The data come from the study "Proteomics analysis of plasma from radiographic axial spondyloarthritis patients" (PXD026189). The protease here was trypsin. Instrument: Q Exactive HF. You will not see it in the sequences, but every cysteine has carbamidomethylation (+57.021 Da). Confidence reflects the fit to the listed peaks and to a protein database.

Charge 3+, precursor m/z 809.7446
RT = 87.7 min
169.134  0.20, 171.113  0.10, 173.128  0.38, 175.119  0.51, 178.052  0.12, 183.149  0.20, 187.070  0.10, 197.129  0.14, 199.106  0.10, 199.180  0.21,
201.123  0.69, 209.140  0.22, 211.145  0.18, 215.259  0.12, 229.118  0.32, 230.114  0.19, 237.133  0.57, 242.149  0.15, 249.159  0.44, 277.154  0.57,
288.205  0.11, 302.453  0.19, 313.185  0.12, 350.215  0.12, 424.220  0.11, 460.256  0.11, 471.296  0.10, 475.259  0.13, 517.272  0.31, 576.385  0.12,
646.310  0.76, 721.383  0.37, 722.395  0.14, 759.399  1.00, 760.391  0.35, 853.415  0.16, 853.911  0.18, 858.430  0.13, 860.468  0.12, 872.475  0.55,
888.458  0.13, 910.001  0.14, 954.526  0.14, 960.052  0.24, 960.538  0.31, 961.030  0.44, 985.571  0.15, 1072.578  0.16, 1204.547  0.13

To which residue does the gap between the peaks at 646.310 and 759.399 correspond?
The distance between the peaks is 113.089, which fits the residue mass of leucine or isoleucine (L/I), 113.084.

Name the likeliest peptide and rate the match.
YLFPTVFDENESLLLEDNIR - high

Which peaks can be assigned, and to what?
internal-PT-CO	171.113
internal-TV-CO	173.128
y1	175.119
internal-PT	199.106
internal-TV	201.123
a2	249.159
b2	277.154
y2	288.205
b3	424.220
y4	517.272
y5	646.310
b6	721.383
y6	759.399
y14++	853.911
y7	872.475
y8	985.571
y9	1072.578

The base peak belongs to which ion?
m/z: 759.399 | Ion: y6 | Description: the last 6 residues (LEDNIR), charge 1+